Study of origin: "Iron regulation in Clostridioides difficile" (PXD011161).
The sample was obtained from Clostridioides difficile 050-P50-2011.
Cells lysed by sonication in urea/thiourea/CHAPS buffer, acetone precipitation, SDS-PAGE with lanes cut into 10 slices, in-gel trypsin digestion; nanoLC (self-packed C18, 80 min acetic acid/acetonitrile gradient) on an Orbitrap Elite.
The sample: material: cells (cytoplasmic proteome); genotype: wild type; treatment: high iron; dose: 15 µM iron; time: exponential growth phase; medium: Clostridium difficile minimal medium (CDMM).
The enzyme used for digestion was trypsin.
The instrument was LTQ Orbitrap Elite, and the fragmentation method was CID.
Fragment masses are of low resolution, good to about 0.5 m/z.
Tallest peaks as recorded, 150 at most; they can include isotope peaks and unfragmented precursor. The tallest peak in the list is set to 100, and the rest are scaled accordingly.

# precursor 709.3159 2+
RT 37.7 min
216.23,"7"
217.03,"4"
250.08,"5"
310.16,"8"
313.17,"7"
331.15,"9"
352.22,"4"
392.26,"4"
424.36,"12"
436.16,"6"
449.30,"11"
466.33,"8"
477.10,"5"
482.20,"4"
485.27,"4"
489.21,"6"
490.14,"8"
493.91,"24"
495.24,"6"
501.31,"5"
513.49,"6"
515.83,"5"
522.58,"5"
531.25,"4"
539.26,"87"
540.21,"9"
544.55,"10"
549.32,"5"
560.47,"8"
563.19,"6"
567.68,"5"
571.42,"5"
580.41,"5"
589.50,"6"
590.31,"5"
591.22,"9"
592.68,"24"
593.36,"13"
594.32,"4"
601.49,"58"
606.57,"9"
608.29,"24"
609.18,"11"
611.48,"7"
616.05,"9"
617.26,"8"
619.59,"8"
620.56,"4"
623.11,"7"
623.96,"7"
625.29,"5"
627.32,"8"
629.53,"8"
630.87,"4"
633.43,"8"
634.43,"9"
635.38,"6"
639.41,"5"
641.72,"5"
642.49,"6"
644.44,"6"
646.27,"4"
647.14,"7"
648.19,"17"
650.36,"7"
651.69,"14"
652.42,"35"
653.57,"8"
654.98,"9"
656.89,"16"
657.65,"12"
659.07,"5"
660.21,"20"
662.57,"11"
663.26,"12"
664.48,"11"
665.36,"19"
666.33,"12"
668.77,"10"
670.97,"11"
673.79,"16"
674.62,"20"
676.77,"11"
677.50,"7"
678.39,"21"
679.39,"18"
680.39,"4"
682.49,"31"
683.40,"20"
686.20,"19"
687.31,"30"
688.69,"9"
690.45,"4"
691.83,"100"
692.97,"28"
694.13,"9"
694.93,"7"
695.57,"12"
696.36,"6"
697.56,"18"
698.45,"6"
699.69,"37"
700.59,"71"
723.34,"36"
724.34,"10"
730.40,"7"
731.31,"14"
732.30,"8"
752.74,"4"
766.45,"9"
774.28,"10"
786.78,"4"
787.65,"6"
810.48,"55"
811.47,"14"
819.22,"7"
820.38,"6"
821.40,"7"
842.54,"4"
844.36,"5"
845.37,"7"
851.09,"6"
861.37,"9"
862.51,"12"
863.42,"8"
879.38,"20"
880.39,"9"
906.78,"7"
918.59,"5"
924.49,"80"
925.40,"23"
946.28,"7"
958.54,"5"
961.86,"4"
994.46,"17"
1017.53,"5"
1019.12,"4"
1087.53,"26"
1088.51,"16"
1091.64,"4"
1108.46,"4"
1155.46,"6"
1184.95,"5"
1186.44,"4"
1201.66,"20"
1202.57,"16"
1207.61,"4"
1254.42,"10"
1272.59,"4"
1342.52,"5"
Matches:
- SENYNSAIDNYK (99%)
Mods: none
Molecular formula: C60H88N16O24
Bond coverage: 9 of 11
Observed mass: 1416.617 Da
Peaks accounted for:
- y2, 310.16
- b3-H2O, 313.17
- b3, 331.15
- y3, 424.36
- b4-NH3, 477.10
- y4, 539.26
- y4 13C, 540.21
- b5-NH3, 591.22
- y10++, 601.49
- b5, 608.29
- b5 13C, 609.18
- y5, 652.42
- y5 13C, 653.57
- precursor-H2O++, 700.59
- y6, 723.34
- y6 13C, 724.34
- b7, 766.45
- y7, 810.48
- y7 13C, 811.47
- b8-H2O, 861.37
- b8, 879.38
- b8 13C, 880.39
- y8, 924.49
- y8 13C, 925.40
- b9, 994.46
- y9, 1087.53
- y9 13C, 1088.51
- b10, 1108.46
- y10, 1201.66
- y10 13C, 1202.57